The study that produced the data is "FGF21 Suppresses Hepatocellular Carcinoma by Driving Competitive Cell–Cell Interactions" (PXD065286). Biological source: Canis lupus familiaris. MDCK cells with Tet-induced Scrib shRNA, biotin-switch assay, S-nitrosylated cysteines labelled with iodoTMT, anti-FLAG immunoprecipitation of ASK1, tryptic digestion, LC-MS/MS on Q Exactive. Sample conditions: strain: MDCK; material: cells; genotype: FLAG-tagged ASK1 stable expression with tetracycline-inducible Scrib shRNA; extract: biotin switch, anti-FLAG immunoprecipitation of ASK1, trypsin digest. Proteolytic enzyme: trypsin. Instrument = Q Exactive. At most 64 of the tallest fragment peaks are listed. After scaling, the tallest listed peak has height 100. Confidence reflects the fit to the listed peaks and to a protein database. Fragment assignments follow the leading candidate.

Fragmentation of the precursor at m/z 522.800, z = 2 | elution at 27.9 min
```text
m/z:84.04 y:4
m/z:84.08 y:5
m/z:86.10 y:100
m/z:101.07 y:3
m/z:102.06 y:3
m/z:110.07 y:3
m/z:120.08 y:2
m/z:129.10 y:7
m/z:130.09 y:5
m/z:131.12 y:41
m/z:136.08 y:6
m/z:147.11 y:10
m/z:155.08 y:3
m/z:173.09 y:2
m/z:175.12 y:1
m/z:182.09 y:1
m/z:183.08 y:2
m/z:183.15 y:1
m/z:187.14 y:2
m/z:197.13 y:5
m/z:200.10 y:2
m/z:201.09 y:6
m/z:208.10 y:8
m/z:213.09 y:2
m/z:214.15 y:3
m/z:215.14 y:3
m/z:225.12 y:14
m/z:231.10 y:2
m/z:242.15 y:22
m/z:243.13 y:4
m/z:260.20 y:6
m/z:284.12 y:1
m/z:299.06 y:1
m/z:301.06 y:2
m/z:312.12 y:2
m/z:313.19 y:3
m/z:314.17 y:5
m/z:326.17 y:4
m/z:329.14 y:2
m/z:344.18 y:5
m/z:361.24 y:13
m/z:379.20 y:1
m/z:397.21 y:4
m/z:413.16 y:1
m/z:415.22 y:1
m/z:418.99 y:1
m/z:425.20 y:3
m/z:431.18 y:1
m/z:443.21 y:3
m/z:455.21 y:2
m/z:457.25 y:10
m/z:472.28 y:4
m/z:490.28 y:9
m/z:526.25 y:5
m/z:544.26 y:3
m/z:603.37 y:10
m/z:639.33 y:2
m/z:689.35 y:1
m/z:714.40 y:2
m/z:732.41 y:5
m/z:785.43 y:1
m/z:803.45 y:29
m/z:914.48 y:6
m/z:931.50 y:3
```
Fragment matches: 147.11: y1 +K, 260.20: y2 +L, 361.24: y3 +T, 490.28: y4 +E, 603.37: y5 +I, 732.41: y6 +E, 803.45: y7 +A, 931.50: y8 +Q, 242.15: b2 +LQ, 313.19: b3 +A, 129.10: y1-H2O, 130.09: y1-NH3, 472.28: y4-H2O, 714.40: y6-H2O, 914.48: y8-NH3, 457.25: y8-H2O^2+, 225.12: b2-NH3, 425.20: b4-NH3, 214.15: a2, 173.09: int(AE-CO), 183.08: int(AE-H2O), 187.14: int(TL-CO), 197.13: int(TL-H2O), 200.10: int(QA), 201.09: int(AE), 213.09: int(ET-H2O), 215.14: int(TL), 231.10: int(ET), 243.13: int(EI), 314.17: int(AEI), 326.17: int(IET-H2O), 329.14: int(QAE), 344.18: int(IET), 443.21: int(AEIE), 84.04: imm. E-H2O, 84.08: imm. K-NH3, 86.10: imm. L/I, 101.07: imm. Q, 102.06: imm. E
Leading candidate: LQAEIETLK (99%)
Monoisotopic mass: 1043.5863 Da
Matched intensity: 76%
Cleavages seen: 8 of 8
Measured neutral mass: 1043.585 Da
Residues the ladder does not order: none